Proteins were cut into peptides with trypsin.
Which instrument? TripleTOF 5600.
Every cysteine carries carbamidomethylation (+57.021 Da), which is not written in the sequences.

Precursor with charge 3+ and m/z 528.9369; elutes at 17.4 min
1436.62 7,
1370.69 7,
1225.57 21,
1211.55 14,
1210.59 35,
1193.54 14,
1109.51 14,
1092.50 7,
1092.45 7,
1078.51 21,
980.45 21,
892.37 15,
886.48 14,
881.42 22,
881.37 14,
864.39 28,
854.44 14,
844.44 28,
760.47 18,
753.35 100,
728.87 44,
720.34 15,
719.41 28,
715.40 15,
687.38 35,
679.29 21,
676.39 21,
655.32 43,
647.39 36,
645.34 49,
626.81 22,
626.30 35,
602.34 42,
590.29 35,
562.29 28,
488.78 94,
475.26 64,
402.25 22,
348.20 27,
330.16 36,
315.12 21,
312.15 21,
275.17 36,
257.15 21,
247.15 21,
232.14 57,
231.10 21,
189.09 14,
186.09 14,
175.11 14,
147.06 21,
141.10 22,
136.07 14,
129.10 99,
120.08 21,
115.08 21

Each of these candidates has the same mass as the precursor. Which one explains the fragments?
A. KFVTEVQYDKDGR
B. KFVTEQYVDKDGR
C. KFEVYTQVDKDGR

A fits best.

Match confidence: confident
Assignments:
| m/z | ion |
|---|---|
| 120.08 | immonium F |
| 232.14 | y2 |
| 312.15 | internal VTE-H2O |
| 330.16 | internal VTE |
| 475.26 | y4 |
| 590.29 | y5 |
| 655.32 | y11^2 |
| 687.38 | b6-NH3 |
| 720.34 | y12-NH3^2 |
| 753.35 | y6 |
| 864.39 | y7-NH3 |
| 881.42 | y7 |
| 1092.50 | y9-NH3 |
| 1109.51 | y9 |
| 1193.54 | y10-NH3 |
| 1210.59 | y10 |